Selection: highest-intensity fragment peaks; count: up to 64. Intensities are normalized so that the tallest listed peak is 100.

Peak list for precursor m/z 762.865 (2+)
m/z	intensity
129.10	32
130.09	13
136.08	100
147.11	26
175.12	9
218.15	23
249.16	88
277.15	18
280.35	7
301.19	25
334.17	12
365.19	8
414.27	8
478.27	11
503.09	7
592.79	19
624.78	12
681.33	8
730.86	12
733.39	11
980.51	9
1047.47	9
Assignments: 136.08 Y immonium, 249.16 a2, 129.10 y1-18, 147.11 y1, 301.19 y3-64, 218.15 y2, 592.79 y11-64^2+, 277.15 b2, 130.09 y1-17, 334.17 b3, 730.86 parent-64^2+, 624.78 y11^2+, 478.27 y4, 1047.47 b9, 414.27 y4-64, 365.19 y3, 681.33 y12^2+
Potential peptides:
1) YLGM[Oxidation]DNHTVIM[Oxidation]AK | 99%
Molecular formula: C65H105N17O21S2
Calculated monoisotopic mass: 1523.7112 Da
Backbone bonds with an ion: 7 of 12
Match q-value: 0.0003
Observed mass: 1523.715 Da

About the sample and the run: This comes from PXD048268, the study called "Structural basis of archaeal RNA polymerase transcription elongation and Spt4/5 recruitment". The biological material was derived from Pyrococcus furiosus. His-tag pulldown on MagneHis beads from lysed cells, acetone precipitation, SDS-PAGE with 23 gel slices, in-gel trypsin digestion, C18 nanoLC, Q Exactive HF DDA Top30; Mascot-merged results per lane. Conditions of this sample: material: His-tag affinity eluate from cell lysate; genotype: His-tagged rpoD (RNA polymerase subunit D); treatment: pulldown bait: His-tagged RNA polymerase; time: 12 hours growth; medium: half-strength SME with yeast extract, peptone, pyruvate; setting: 95 °C, anaerobic. The digesting enzyme was trypsin. These spectra were measured on Q Exactive HF.